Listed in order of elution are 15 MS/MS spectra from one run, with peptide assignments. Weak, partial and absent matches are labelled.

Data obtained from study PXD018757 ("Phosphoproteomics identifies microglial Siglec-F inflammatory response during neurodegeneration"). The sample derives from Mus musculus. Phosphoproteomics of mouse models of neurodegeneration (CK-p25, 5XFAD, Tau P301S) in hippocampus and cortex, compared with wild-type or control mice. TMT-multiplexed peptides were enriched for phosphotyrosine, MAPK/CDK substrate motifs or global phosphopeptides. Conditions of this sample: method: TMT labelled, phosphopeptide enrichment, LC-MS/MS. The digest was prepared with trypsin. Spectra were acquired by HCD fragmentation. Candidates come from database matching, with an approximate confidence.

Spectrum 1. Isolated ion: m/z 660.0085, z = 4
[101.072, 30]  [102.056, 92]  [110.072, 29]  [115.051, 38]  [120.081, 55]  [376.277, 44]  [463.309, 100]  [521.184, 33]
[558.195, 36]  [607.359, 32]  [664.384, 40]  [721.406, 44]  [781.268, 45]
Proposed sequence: (ac)-M(ox)HGHGGYDSDFS(ph)DDEQGGGSSK(tmt)
How sure: weak
Other candidates: (ac)-M(ox)HGHGGYDS(ph)DFSDDEQGGGSSK(tmt) (very weak)
Localization is not certain.
Organism: Mus musculus
Fragment ions for the leading candidate:
Imm-Q: 101.072
Imm-E: 102.056
Imm-H: 110.072
int. GG: 115.051
Imm-F: 120.081
y1: 376.277
y2: 463.309
b10++: 558.195
y4: 607.359
y5: 664.384
y6: 721.406
b14-H3PO4++: 781.268

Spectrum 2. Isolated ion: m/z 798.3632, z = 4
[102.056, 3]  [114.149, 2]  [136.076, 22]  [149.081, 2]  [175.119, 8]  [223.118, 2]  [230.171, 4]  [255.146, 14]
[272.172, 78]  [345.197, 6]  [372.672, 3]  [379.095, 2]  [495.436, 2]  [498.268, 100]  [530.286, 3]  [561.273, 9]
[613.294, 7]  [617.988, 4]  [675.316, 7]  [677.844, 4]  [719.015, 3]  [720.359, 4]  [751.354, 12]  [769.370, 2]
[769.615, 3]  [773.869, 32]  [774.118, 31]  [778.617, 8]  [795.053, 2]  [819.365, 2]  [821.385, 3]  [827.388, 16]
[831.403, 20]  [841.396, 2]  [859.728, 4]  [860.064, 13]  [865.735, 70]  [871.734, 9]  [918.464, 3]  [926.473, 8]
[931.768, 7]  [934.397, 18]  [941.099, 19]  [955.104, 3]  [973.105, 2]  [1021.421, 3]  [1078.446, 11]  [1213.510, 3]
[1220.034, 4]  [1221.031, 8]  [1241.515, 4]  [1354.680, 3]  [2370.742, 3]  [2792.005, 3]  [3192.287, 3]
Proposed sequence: (tmt)-DSENSGDSGYPS(ph)EK(tmt)RSDLDDPEPR
How sure: weak
Other candidates: (tmt)-DSENSGDSGYPSEK(tmt)RS(ph)DLDDPEPR (weak)
Localization is not certain.
Organism: Mus musculus
Fragment ions for the leading candidate:
Imm-E: 102.056
Imm-Y: 136.076
y1: 175.119
whole tag: 230.171
y2-NH3: 255.146
y2: 272.172
b1: 345.197
y4: 498.268
b3: 561.273
y5: 613.294
b4: 675.316
p-H3PO4++++: 773.869
p-H3PO4++++ isotope: 774.118
b6: 819.365
y14-H3PO4++: 926.473
b7: 934.397
b8: 1021.421
b9: 1078.446
b10: 1241.515

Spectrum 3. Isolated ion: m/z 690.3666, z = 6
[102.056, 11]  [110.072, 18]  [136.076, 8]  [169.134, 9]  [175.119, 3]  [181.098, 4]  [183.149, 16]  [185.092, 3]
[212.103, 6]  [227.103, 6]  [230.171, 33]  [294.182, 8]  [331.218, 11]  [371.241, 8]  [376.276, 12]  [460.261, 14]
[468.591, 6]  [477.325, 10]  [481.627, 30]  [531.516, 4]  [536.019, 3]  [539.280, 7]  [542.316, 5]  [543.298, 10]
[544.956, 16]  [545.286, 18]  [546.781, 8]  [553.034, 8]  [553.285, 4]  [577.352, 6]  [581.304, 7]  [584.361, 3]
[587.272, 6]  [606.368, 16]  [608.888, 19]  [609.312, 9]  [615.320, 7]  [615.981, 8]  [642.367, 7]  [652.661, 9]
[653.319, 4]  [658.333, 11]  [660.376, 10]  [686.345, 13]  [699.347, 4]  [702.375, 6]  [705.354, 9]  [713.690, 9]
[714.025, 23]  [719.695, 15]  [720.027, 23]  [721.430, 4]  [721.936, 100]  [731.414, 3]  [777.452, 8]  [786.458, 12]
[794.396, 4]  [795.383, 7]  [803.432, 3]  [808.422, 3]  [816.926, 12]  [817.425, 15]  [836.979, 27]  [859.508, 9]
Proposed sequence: (tmt)-TPNHDGGK(tmt)HTEPNETT(ph)PLTEPEK(tmt)GPVETK(tmt)
How sure: moderate
Other candidates: (tmt)-TPNHDGGK(tmt)HTEPNET(ph)TPLTEPEK(tmt)GPVETK(tmt) (very weak); (tmt)-TPNHDGGK(tmt)HTEPNETTPLT(ph)EPEK(tmt)GPVETK(tmt) (very weak)
Localization is not certain.
Organism: Mus musculus
Fragment ions for the leading candidate:
Imm-E: 102.056
Imm-H: 110.072
int. PN: 212.103
int. EP: 227.103
whole tag: 230.171
b1: 331.218
y1: 376.276
y2: 477.325
y9+++: 481.627
b3: 542.316
b11+++: 544.956
b11+++ isotope: 545.286
int. PEK(tmt): 584.361
y3: 606.368
y7++: 608.888
b13+++: 615.320
b14+++: 658.333
y9++: 721.936
y10-H2O++: 777.452
y10++: 786.458
b5: 794.396
b11-NH3++: 808.422
b11++: 816.926
b11++ isotope: 817.425
y11++: 836.979
y6: 859.508

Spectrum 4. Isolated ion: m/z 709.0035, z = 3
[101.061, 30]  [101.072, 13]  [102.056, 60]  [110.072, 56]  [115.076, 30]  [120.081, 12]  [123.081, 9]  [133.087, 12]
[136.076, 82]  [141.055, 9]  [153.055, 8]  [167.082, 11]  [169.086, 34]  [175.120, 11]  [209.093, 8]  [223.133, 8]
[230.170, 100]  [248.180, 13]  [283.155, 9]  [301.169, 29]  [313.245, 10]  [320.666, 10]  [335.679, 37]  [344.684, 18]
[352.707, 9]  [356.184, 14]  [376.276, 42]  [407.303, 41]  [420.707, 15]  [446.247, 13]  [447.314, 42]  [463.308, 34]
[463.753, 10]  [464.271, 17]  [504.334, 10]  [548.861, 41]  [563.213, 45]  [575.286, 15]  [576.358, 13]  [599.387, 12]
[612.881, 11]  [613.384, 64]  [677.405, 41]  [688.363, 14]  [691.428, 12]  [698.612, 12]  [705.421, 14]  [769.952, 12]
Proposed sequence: (tmt)-FSHSY(ph)LSDSDTEAK(tmt)
How sure: moderate
Other candidates: (tmt)-FSHSYLS(ph)DSDTEAK(tmt) (very weak); (tmt)-FSHSYLSDS(ph)DTEAK(tmt) (very weak)
Localization is not certain.
Organism: Mus musculus
Fragment ions for the leading candidate:
Imm-E: 102.056
Imm-H: 110.072
Imm-F: 120.081
Imm-Y: 136.076
whole tag: 230.170
b3++: 301.169
b4-H2O++: 335.679
b4++: 344.684
y1: 376.276
y2: 447.314
b2: 464.271
y3: 576.358
y4: 677.405
b4: 688.363

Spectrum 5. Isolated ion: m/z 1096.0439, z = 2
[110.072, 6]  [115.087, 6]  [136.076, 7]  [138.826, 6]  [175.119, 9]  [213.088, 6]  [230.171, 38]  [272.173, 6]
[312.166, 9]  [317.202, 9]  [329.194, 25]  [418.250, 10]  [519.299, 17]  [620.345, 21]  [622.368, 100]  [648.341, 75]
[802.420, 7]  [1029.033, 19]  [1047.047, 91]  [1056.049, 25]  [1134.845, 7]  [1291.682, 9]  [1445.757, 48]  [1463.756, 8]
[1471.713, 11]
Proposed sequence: (tmt)-STTEPGPPGYSVS(ph)PPVPGR
How sure: moderate
Other candidates: (tmt)-STTEPGPPGYS(ph)VSPPVPGR (very weak)
Localization is not certain.
Organism: Mus musculus
Fragment ions for the leading candidate:
Imm-Y: 136.076
y1: 175.119
whole tag: 230.171
y3-NH3: 312.166
b1: 317.202
y3: 329.194
b2: 418.250
b3: 519.299
a4: 620.345
y6: 622.368
b4: 648.341
b6: 802.420
p-H3PO4++: 1047.047
y13-H3PO4: 1291.682
y15-H3PO4: 1445.757

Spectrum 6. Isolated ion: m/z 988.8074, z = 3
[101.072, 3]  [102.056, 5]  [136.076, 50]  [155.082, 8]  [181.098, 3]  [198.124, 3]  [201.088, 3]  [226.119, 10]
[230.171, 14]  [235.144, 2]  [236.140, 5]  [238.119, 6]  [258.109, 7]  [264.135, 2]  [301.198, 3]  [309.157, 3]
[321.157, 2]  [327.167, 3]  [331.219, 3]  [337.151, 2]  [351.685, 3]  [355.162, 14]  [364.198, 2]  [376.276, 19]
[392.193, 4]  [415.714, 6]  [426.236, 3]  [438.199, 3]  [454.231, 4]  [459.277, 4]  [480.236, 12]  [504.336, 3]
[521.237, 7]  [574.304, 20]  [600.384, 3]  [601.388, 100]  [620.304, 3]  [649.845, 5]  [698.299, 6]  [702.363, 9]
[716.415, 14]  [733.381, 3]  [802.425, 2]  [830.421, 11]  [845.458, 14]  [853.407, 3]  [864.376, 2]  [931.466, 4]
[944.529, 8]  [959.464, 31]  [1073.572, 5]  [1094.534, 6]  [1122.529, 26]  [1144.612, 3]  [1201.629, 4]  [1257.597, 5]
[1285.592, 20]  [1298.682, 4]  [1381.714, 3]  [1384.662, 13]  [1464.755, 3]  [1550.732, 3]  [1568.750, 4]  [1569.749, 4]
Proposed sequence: (tmt)-TQDQQEYYVTT(ph)PGAEVEDPQK(tmt)
How sure: strong
Other candidates: (tmt)-TQDQQEYYVT(ph)TPGAEVEDPQK(tmt) (very weak)
Localization is not certain.
Share of listed intensity explained: 83%
Cleavages seen: 19 of 20
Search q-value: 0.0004
Organism: Mus musculus
Stretches of unproven order: T10-T11
Fragment ions for the leading candidate:
Imm-Q: 101.072
Imm-E: 102.056
Imm-Y: 136.076
int. PG: 155.082
int. PQ-CO: 198.124
int. AE: 201.088
int. PQ: 226.119
whole tag: 230.171
int. QE: 258.109
y3++: 301.198
b1: 331.219
int. PGAE: 355.162
y1: 376.276
int. PGAEV: 454.231
b2: 459.277
y2: 504.336
b3: 574.304
y3: 601.388
y10++: 649.845
b4: 702.363
y4: 716.415
a5: 802.425
b5: 830.421
y5: 845.458
a6: 931.466
y6: 944.529
b6: 959.464
y7: 1073.572
a7: 1094.534
b7: 1122.529
y8: 1144.612
y9: 1201.629
a8: 1257.597
b8: 1285.592
y10: 1298.682
y11-H3PO4: 1381.714
b9: 1384.662
b11-H3PO4: 1568.750
b11-H3PO4 isotope: 1569.749

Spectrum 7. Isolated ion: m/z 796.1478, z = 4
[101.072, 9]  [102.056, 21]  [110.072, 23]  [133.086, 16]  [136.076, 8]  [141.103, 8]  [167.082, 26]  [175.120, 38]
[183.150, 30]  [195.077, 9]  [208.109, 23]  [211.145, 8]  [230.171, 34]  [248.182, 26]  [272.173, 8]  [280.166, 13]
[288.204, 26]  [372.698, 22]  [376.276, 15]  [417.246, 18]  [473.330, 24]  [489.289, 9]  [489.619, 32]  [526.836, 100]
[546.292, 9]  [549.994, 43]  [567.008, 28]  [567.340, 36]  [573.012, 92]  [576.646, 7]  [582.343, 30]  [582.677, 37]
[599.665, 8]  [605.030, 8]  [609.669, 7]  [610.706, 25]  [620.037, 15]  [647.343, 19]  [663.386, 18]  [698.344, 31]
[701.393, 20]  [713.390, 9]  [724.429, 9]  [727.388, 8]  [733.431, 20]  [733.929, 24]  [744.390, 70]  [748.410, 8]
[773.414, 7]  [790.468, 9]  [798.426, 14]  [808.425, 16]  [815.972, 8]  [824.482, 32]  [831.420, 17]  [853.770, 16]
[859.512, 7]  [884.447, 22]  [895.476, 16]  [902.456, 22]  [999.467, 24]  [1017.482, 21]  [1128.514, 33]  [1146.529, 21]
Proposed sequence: (tmt)-ERPK(tmt)T(ph)PPSNLS(ph)PIEDASPTEELR
How sure: strong
Share of listed intensity explained: 38%
Cleavages seen: 11 of 22
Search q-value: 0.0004
Organism: Mus musculus
Stretches of unproven order: E1-N9, L10-I13
Fragment ions:
Imm-E: 102.056
y1: 175.120
whole tag: 230.171
y2: 288.204
y6++: 372.698
y3: 417.246
b5-H3PO4++: 526.836
y4: 546.292
y5: 647.343
b9-H3PO4++: 724.429
y6: 744.390
b9++: 773.414
y7: 831.420
y8-H2O: 884.447
y8: 902.456
y9-H2O: 999.467
y9: 1017.482
y10-H2O: 1128.514
y10: 1146.529

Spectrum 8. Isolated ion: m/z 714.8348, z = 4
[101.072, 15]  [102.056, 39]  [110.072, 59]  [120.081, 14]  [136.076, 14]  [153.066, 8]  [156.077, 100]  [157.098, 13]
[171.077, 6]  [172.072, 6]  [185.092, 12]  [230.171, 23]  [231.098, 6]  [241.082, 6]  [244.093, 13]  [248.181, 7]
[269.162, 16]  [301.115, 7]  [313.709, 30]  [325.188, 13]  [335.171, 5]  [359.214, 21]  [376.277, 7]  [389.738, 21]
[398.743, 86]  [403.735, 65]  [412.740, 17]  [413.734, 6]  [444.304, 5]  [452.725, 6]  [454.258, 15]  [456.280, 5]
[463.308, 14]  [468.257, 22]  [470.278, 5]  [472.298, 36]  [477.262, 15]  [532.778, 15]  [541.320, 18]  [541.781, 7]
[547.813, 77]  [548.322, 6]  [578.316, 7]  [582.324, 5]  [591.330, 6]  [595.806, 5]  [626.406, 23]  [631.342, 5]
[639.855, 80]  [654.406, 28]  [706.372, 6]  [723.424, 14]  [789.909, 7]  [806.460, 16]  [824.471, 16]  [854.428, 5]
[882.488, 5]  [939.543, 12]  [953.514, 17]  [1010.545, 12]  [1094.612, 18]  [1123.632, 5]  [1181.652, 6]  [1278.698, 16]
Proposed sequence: (tmt)-ELS(ph)LS(ph)TEEGNEPSPEK(tmt)NQLH
How sure: weak
Other candidates: (tmt)-ELS(ph)LST(ph)EEGNEPSPEK(tmt)NQLH (very weak); (tmt)-ELSLS(ph)T(ph)EEGNEPSPEK(tmt)NQLH (very weak)
Localization is not certain.
Organism: Mus musculus
Fragment ions for the leading candidate:
Imm-Q: 101.072
Imm-E: 102.056
Imm-H: 110.072
y1: 156.077
int. PS-CO: 157.098
int. GN: 172.072
int. PS: 185.092
whole tag: 230.171
int. TE: 231.098
int. NE: 244.093
y2: 269.162
int. EGN: 301.115
b1: 359.214
a2: 444.304
b2: 472.298
b3-H3PO4: 541.320
y7++: 547.813
y8-H2O++: 582.324
y8++: 591.330
y9-NH3++: 631.342
y9++: 639.855
b4-H3PO4: 654.406
y12++: 789.909
y13++: 854.428
int. PSPEK(tmt)N: 882.488
int. PEK(tmt)NQL: 939.543
y7: 1094.612
y8: 1181.652
y9: 1278.698

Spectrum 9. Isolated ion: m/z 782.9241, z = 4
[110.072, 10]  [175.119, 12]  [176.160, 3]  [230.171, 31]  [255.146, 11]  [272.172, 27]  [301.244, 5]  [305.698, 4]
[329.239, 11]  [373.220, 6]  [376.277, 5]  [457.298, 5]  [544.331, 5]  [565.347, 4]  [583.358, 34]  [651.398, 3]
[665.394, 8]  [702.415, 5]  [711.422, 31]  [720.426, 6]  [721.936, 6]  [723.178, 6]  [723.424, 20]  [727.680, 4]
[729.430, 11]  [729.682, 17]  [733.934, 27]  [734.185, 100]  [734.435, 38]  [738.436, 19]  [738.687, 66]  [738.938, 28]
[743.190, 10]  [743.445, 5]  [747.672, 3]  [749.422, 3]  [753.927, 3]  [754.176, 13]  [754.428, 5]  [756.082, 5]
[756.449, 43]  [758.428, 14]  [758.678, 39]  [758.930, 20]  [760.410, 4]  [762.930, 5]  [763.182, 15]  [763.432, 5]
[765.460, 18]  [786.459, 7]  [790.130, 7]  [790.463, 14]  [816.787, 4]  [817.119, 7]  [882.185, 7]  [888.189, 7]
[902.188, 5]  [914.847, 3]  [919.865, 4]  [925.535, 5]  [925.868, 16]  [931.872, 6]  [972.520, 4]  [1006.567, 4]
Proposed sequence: (tmt)-VQSLEGEK(tmt)LS(ph)PK(tmt)SDIS(ph)PLTPR
How sure: very strong
Share of listed intensity explained: 40%
Cleavages seen: 13 of 20
Organism: Mus musculus
Stretches of unproven order: L4-E5, G6-E7, P11-D14, I15-S16, P17-L18
Fragment ions:
y1: 175.119
whole tag: 230.171
y2-NH3: 255.146
y2: 272.172
a1: 301.244
b1: 329.239
y3: 373.220
b2: 457.298
b3: 544.331
y5-H2O: 565.347
y5: 583.358
b8++: 665.394
y11-H3PO4++: 711.422
b9++: 721.936
b14+++: 756.082
b10-H3PO4++: 756.449
p-H3PO4++++: 758.428
p-H3PO4++++ isotope: 758.678
p-H3PO4++++ 2nd isotope: 758.930
y11++: 760.410
y7-H3PO4: 765.460
b5: 786.459
b7: 972.520

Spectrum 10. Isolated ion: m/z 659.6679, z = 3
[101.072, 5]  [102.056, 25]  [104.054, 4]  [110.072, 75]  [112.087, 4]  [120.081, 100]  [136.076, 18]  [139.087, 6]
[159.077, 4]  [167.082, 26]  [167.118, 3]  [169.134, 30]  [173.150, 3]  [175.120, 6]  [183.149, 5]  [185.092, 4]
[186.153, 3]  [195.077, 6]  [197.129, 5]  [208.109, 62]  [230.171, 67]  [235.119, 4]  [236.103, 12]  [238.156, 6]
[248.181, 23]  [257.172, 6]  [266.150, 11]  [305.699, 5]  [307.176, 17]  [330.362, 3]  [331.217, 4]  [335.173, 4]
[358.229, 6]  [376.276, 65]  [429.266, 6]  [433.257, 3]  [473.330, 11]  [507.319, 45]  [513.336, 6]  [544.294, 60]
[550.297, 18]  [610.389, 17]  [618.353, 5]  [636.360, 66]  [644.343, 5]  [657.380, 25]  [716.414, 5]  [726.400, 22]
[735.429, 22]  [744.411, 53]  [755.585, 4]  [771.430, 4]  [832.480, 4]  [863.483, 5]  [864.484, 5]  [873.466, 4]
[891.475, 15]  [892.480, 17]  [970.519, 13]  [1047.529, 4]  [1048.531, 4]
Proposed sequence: (tmt)-QADLSFSS(ph)PVEMK(tmt)
How sure: moderate
Other candidates: (tmt)-QADLSFS(ph)SPVEMK(tmt) (very weak)
Localization is not certain.
Organism: Mus musculus
Fragment ions for the leading candidate:
Imm-Q: 101.072
Imm-E: 102.056
Imm-M: 104.054
Imm-F: 120.081
int. PV-CO: 169.134
int. PV: 197.129
whole tag: 230.171
b1: 358.229
y1: 376.276
b2: 429.266
y2: 507.319
b3: 544.294
y3-H2O: 618.353
y3: 636.360
b4: 657.380
a5: 716.414
b5-H2O: 726.400
y4: 735.429
b5: 744.411
y5: 832.480
a6: 863.483
a6 isotope: 864.484
b6-H2O: 873.466
b6: 891.475
b6 isotope: 892.480
b8-H3PO4: 1047.529
b8-H3PO4 isotope: 1048.531

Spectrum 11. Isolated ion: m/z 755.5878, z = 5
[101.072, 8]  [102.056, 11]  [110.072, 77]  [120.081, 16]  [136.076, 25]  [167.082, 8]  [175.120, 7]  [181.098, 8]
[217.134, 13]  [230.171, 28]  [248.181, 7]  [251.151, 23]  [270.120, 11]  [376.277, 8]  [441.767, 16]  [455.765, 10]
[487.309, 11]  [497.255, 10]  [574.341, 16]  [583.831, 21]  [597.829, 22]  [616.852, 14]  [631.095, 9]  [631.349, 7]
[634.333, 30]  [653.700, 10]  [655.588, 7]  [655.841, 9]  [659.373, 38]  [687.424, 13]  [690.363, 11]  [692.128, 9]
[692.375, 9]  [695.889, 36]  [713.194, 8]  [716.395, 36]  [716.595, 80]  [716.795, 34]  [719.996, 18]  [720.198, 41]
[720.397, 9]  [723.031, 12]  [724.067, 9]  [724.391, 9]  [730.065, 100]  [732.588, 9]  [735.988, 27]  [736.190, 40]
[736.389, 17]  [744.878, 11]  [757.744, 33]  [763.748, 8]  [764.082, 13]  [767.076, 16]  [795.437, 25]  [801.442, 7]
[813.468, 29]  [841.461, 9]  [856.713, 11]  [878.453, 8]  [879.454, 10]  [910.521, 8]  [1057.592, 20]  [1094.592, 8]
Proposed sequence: (tmt)-SGISLGS(ph)PFHLT(ph)PDQEEK(tmt)PFTSNK(tmt)GPR
How sure: strong
Share of listed intensity explained: 43%
Cleavages seen: 7 of 26
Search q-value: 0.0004
Organism: Mus musculus
Stretches of unproven order: S1-I3, G6-T12, P13-D14, Q15-K18, P19-P26
Fragment ions:
Imm-Q: 101.072
Imm-E: 102.056
Imm-H: 110.072
Imm-F: 120.081
y1: 175.120
whole tag: 230.171
b3: 487.309
b4: 574.341
b10-H3PO4++: 597.829
y9++: 616.852
y13+++: 659.373
b5: 687.424
y15+++: 730.065
p-H3PO4^5: 735.988
p-H3PO4^5 isotope: 736.190
p-H3PO4^5 2nd isotope: 736.389
b12-H3PO4++: 744.878
b7-H3PO4: 813.468
b8-H3PO4: 910.521
b9-H3PO4: 1057.592
y15++: 1094.592

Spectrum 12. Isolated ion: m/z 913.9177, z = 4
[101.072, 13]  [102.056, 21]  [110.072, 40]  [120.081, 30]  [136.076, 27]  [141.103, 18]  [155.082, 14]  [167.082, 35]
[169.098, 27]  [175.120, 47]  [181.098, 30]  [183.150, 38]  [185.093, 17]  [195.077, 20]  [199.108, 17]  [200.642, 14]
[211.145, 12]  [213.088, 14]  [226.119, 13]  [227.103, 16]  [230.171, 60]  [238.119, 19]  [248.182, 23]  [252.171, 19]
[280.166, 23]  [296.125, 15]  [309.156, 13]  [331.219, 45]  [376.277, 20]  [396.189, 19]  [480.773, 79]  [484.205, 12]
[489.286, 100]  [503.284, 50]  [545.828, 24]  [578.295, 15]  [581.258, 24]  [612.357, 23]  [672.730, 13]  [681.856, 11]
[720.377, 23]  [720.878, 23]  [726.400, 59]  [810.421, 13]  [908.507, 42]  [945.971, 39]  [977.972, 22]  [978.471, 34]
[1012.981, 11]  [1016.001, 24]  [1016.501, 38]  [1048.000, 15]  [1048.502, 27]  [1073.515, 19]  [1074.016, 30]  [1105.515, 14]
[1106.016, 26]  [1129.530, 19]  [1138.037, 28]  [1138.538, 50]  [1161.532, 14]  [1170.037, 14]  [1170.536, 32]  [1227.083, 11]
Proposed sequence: (tmt)-TPPSNLS(ph)PIEDAS(ph)PTEELRQAAEM(ox)EELHR
How sure: strong
Share of listed intensity explained: 34%
Cleavages seen: 5 of 28
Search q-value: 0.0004
Stretches of unproven order: P2-S4, L6-S13, P14-H28
Fragment ions:
Imm-Q: 101.072
Imm-E: 102.056
Imm-H: 110.072
y1: 175.120
whole tag: 230.171
b1: 331.219
b4: 612.357
b5: 726.400
b7-H3PO4: 908.507
y16-CH4SO++: 945.971
y16++: 977.972
y16++ isotope: 978.471
y18-H3PO4++: 1048.000
y18-H3PO4++ isotope: 1048.502
y19-H3PO4++: 1105.515
y19-H3PO4++ isotope: 1106.016
y20-H3PO4++: 1170.037
y20-H3PO4++ isotope: 1170.536

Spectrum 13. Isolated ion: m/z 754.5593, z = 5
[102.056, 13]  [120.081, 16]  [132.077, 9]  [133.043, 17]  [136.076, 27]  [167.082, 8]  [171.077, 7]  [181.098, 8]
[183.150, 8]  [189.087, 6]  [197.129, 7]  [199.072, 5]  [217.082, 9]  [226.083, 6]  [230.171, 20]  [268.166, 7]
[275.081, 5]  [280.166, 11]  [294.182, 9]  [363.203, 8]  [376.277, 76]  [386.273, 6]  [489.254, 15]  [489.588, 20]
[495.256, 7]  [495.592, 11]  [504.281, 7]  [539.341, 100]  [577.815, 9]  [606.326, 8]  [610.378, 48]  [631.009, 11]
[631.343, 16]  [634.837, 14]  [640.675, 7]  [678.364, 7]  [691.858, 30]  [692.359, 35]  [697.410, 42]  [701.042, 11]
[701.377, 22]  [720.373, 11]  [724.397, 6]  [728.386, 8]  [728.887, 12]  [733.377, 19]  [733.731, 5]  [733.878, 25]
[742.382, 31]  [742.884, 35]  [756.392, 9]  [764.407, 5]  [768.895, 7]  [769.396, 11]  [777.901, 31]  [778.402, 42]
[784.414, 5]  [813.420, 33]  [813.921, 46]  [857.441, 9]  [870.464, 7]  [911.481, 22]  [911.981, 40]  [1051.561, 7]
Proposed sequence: (tmt)-RPEFFTFGGNTAALT(ph)PLS(ph)PSTSENC(cam)SAYK(tmt)
How sure: moderate
Other candidates: (tmt)-RPEFFTFGGNTAALT(ph)PLSPS(ph)TSENC(cam)SAYK(tmt) (very weak); (tmt)-RPEFFTFGGNTAALT(ph)PLSPSTS(ph)ENC(cam)SAYK(tmt) (very weak); (tmt)-RPEFFTFGGNTAALT(ph)PLSPST(ph)SENC(cam)SAYK(tmt) (very weak)
Localization is not certain.
Organism: Mus musculus
Fragment ions for the leading candidate:
Imm-E: 102.056
Imm-F: 120.081
Imm-C(cam): 133.043
Imm-Y: 136.076
int. ST-H2O: 171.077
int. ST: 189.087
int. SE-H2O: 199.072
int. SE: 217.082
whole tag: 230.171
int. NC(cam): 275.081
y1: 376.277
b1: 386.273
b6++: 504.281
y2: 539.341
b7++: 577.815
b8++: 606.326
y3: 610.378
b9++: 634.837
b10++: 691.858
b10++ isotope: 692.359
y4: 697.410
b11-H2O++: 733.377
b11-H2O++ isotope: 733.878
b11++: 742.382
b11++ isotope: 742.884
b12-H2O++: 768.895
b12-H2O++ isotope: 769.396
b12++: 777.901
b12++ isotope: 778.402
b13++: 813.420
b13++ isotope: 813.921
y5: 857.441
b15-H3PO4++: 911.481
b15-H3PO4++ isotope: 911.981

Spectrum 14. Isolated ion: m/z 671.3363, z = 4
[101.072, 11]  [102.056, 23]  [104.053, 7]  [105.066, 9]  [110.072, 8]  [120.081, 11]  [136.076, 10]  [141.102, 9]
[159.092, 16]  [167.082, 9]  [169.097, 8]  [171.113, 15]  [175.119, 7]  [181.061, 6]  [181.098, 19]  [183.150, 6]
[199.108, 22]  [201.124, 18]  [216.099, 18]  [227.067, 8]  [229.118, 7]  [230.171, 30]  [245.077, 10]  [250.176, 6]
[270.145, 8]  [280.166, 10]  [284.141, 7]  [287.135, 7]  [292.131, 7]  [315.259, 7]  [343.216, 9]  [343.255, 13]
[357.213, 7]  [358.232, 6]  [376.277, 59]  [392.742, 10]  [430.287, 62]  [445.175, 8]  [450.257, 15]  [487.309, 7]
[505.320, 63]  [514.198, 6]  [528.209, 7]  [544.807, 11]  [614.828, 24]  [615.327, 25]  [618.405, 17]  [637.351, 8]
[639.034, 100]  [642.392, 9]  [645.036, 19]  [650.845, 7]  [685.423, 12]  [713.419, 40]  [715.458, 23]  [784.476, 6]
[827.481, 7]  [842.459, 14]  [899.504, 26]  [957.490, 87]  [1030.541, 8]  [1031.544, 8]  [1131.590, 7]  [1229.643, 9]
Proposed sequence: (tmt)-LSPWEDLSQAPTMDS(ph)PLEK(tmt)
How sure: very strong
Share of listed intensity explained: 74%
Cleavages seen: 9 of 18
Organism: Mus musculus
Stretches of unproven order: P3-W4, L7-S15
Fragment ions:
Imm-Q: 101.072
Imm-E: 102.056
Imm-M: 104.053
int. AP-CO: 141.102
Imm-W: 159.092
int. AP: 169.097
int. PT-CO: 171.113
int. PT-H2O: 181.098
int. PT: 199.108
int. LS: 201.124
int. SQ: 216.099
int. ED-H2O: 227.067
int. DL: 229.118
whole tag: 230.171
int. ED: 245.077
int. APT: 270.145
int. PW: 284.141
int. SQA: 287.135
a1: 315.259
b1: 343.255
y4++: 358.232
y1: 376.277
y5-H3PO4++: 392.742
b2: 430.287
int. PTMD: 445.175
y6-H3PO4++: 450.257
y2-H2O: 487.309
y2: 505.320
int. PWED: 528.209
y9-H3PO4++: 614.828
y9-H3PO4++ isotope: 615.327
y3: 618.405
a4: 685.423
b4: 713.419
y4: 715.458
y5-H3PO4: 784.476
b5: 842.459
y6-H3PO4: 899.504
b6: 957.490
y7-H3PO4: 1030.541
y7-H3PO4 isotope: 1031.544
y8-H3PO4: 1131.590

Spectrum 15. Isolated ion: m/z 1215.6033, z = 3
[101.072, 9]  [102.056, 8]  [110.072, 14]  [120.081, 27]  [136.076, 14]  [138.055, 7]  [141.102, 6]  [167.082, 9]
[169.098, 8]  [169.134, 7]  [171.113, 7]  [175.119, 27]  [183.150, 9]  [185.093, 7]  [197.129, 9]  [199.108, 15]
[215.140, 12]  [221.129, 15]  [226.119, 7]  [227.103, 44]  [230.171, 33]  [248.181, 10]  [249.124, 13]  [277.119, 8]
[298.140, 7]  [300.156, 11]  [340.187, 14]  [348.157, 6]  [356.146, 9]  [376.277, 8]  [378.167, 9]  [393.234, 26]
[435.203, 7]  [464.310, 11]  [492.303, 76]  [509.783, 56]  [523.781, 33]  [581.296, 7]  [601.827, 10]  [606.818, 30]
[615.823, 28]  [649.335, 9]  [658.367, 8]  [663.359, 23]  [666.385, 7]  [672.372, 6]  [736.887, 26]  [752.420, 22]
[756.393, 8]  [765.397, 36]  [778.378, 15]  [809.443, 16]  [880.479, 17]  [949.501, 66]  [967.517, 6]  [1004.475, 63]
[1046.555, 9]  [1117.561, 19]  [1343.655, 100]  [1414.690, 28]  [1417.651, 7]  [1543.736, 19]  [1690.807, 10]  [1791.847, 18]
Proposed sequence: (tmt)-YVPYGAS(ph)PPSLEGLITFEAPELPEETLMER
How sure: strong
Other candidates: (tmt)-YVPYGASPPS(ph)LEGLITFEAPELPEETLMER (very weak)
Localization is not certain.
Share of listed intensity explained: 71%
Cleavages seen: 16 of 29
Organism: Mus musculus
Stretches of unproven order: P3-Y4, S7-I15, P20-E21, P23-E24, T26-L27, M28-E29
Fragment ions for the leading candidate:
Imm-E: 102.056
Imm-F: 120.081
Imm-Y: 136.076
int. AP-CO: 141.102
int. PS-H2O: 167.082
int. AP: 169.098
int. VP-CO: 169.134
int. GL: 171.113
y1: 175.119
int. PS: 185.093
int. VP: 197.129
int. PE-CO: 199.108
int. IT: 215.140
int. TF-CO: 221.129
int. PE: 227.103
whole tag: 230.171
int. TF: 249.124
int. FE: 277.119
int. EAP: 298.140
int. LEG: 300.156
int. PEL: 340.187
int. FEA: 348.157
int. PEE: 356.146
int. TFE: 378.167
b1: 393.234
y3: 435.203
a2: 464.310
b2: 492.303
int. PPSLEG: 581.296
y5: 649.335
b4: 752.420
y6: 778.378
b5: 809.443
b6: 880.479
b7-H3PO4: 949.501
y8: 1004.475
b8-H3PO4: 1046.555
y9: 1117.561
y11: 1343.655
y12: 1414.690
y13: 1543.736
y14: 1690.807
y15: 1791.847